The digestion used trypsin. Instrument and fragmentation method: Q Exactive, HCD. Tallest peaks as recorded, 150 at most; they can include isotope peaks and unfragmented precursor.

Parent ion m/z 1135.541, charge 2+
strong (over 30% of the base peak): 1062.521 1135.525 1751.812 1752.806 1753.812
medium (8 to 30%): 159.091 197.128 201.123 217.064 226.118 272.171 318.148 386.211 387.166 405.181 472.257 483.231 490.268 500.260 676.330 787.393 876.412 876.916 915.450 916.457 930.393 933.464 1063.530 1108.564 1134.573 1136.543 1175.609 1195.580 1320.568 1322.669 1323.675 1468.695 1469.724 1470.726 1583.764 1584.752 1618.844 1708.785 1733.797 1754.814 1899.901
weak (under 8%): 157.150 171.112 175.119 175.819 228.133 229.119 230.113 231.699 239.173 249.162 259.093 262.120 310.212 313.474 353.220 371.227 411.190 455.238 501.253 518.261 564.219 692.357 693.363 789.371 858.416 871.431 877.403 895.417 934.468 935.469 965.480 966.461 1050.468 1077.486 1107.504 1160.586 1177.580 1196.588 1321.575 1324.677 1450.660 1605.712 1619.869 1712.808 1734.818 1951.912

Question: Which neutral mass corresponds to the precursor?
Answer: That works out to 2269.067 Da: (m/z − 1.00728) × 2.

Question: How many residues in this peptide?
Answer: Its length is 20 residues.

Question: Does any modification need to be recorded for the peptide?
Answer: No, nothing to report.

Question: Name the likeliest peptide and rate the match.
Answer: EEIGEENFFLFGATADEVPR (0.90)

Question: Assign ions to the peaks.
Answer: p^2 (1135.53), y10 (1062.52), y9 (915.45), y12 (1322.67), y11 (1175.61), y14 (1583.76), y13 (1469.72), y10 M+1 (1063.53), y7 (787.39), y9 M+1 (916.46), y2 (272.17), y12 M+1 (1323.68), b8-H2O (930.39), y13 M+1 (1470.73), y1 (175.12), y15 (1712.81), y12 M+2 (1324.68), b2 (259.09), y8 (858.42), internal GAT (230.11), b4-H2O (411.19)

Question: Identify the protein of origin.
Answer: Alpha-1,4 glucan phosphorylase (LOC104215145, A0A1U7VA08, Nicotiana sylvestris), residues 709 to 728 (not unique: other genes encoding it, 2).